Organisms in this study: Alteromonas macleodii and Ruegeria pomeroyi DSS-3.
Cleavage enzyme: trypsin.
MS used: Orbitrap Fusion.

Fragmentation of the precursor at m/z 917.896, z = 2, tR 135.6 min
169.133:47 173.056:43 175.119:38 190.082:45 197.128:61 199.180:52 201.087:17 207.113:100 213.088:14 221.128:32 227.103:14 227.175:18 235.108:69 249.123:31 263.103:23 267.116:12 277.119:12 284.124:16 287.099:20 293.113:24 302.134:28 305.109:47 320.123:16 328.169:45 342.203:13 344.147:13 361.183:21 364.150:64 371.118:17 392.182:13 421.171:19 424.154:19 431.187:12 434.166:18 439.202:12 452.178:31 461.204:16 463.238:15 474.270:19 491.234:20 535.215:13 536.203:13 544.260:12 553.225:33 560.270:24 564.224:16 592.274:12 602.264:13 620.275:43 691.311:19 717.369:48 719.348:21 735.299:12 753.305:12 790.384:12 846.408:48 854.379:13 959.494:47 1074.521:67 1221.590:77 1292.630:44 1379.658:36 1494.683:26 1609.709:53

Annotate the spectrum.
ion	m/z
y2	190.082
y3	305.109
y4	452.178
y5	553.225
y7	753.305
b2	235.108
b3	364.150
b4	461.204
b5	560.270
b6	691.311
b7	854.379
y2-NH3	173.056
y3-H2O	287.099
y4-H2O	434.166
y5-H2O	535.215
y5-NH3	536.203
y7-H2O	735.299
a2	207.113
int AET-H2O	284.124
int AET	302.134
int FDG	320.123
int PVM	328.169
int YEV	392.182
int TFDG	421.171
int MYE	424.154
int PVMY	491.234
int PVMYE	620.275
int PVMYEV	719.348

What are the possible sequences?
SFEPVMYEVAETFDGN
Confidence: 99%
Another precursor seems to contribute: LLDDSAFDIEGWLADR/2 at m/z 918.45, with y1 175.119, b2 227.175, b3 342.203, y3 361.183, y4 474.270, b5 544.260, y6 717.369, y7 846.408, y8 959.494, y9 1074.521, y10 1221.590, y11 1292.630, y12 1379.658, y13 1494.683, y14 1609.709